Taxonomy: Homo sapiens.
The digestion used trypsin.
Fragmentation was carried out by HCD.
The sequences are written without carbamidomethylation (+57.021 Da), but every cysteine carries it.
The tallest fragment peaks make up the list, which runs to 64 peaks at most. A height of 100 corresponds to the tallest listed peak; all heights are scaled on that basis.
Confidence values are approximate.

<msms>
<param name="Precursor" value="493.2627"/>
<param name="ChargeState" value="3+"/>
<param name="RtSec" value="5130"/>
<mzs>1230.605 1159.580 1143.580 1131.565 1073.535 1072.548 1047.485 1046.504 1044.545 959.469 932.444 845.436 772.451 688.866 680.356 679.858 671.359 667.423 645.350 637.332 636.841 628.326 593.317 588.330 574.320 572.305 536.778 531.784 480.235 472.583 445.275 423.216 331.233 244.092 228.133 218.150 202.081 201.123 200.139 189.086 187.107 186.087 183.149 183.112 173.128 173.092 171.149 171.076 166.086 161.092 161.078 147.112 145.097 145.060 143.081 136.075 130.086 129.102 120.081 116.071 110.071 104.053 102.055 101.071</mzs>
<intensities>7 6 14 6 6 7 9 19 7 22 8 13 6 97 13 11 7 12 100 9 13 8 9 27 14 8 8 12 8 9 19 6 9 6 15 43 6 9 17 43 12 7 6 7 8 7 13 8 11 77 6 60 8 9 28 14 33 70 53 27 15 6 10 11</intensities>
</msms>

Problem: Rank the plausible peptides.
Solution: TSNIRANFENLAK [secure]

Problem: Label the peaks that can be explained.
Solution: y1 +K at 147.112, y2 +A at 218.150, y3 +L at 331.233, y4 +N at 445.275, y5 +E at 574.320, y9(2+) at 531.784, y10(2+) +I at 588.330, y11(2+) +N at 645.350, y12(2+) +S at 688.866, b2 +TS at 189.086, y1-H2O at 129.102, y1-NH3 at 130.086, y2-H2O at 200.139, y2-NH3 at 201.123, y11-NH3(2+) at 636.841, y12-H2O(2+) at 679.858, y12-NH3(2+) at 680.356, b2-H2O at 171.076, a2 at 161.092, AN internal at 186.087, SN internal at 202.081, NI internal at 228.133, EN internal at 244.092, imm E at 102.055, imm F at 120.081

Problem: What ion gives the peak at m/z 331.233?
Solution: For m/z 331.233, the assignment is y3: the last 3 residues (LAK), charge 1+.